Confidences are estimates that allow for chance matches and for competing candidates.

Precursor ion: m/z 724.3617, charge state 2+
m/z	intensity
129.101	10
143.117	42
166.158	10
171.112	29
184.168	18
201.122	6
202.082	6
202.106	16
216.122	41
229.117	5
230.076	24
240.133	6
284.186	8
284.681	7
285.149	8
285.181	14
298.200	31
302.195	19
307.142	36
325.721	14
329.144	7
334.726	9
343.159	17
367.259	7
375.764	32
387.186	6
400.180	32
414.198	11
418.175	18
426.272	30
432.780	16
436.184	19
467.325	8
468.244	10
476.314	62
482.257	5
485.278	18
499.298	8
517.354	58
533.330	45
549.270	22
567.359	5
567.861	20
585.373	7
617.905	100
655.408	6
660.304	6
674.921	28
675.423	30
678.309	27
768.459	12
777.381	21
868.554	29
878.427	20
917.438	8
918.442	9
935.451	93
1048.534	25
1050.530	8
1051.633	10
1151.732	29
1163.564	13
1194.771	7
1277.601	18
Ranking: {"AVNDLGTVEIEC(cam)K": 0.99}
Modified residues: carbamidomethylation on C12
Intensity explained: 36%
Backbone bonds with an ion: 10 of 12
From protein: Myosin-binding protein C, slow-type (Mybpc1, A0A571BEN1)
Protein positions: 1090-1102
Organism: Mus musculus
Peak identities:
y1-H2O 129.10
a2 143.12
b2 171.11
y2 307.14
int VND 329.14
int NDL 343.16
int DLGT 387.19
b4 400.18
y3-H2O 418.18
y3 436.18
y4 549.27
y5-H2O 660.30
y5 678.31
y6 777.38
y7 878.43
y8-H2O 917.44
y8 935.45
y9 1048.53
y10 1163.56
y11 1277.60

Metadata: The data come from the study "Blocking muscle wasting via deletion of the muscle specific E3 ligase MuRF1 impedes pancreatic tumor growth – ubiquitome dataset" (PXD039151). Source species: Mus musculus. Sample conditions: material: tibialis anterior muscle (pooled); extract: diGly (K-ε-GG) ubiquitin remnant peptide enrichment. Digestion was done with trypsin. Mass spectrometer: Orbitrap Fusion Lumos. Fragmentation method: HCD.